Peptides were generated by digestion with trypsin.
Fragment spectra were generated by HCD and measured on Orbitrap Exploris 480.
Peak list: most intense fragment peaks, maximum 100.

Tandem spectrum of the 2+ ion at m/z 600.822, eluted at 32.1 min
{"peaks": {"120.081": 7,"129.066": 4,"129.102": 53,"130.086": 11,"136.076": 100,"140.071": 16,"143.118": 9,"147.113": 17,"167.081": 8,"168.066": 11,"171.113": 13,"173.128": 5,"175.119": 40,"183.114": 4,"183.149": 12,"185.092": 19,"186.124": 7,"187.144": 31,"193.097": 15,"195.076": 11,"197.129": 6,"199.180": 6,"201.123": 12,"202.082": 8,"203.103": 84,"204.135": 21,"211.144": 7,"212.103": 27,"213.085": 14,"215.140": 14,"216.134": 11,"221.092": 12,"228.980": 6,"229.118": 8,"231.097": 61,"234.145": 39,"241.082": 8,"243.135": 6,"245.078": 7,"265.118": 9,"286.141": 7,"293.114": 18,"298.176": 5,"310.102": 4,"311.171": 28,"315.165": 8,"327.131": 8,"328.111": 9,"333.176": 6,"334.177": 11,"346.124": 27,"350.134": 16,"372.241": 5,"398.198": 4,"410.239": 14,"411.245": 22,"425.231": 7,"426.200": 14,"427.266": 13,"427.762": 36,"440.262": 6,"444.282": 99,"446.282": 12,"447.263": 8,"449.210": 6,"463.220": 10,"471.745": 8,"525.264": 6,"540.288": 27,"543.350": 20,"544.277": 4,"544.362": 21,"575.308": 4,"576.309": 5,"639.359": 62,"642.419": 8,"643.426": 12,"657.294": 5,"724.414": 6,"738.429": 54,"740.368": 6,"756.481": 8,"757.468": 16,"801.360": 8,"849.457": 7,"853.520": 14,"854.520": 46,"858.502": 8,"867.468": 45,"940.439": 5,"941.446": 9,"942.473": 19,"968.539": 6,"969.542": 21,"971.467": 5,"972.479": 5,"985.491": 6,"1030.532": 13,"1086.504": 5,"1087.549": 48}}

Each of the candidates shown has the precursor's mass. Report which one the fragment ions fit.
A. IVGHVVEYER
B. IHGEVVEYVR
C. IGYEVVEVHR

The answer is C, IGYEVVEVHR. The matched b and y ions number 3 for A, 3 for B and 12 for C.

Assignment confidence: 99%
Ions assigned:
* 136.076 = immonium Y
* 639.359 = y5+
* 738.429 = y6+
* 1087.549 = y9+
* 867.468 = y7+
* 175.119 = y1+
* 311.171 = y5-H2O++
* 540.288 = y4+
* 411.245 = y3+
* 350.134 = int. GYE
* 171.113 = b2+
* 1030.532 = y8+
* 334.177 = b3+
* 463.220 = b4+
* 143.118 = a2+
* 849.457 = y7-H2O+
* 425.231 = y7-H2O++
* 544.277 = y9++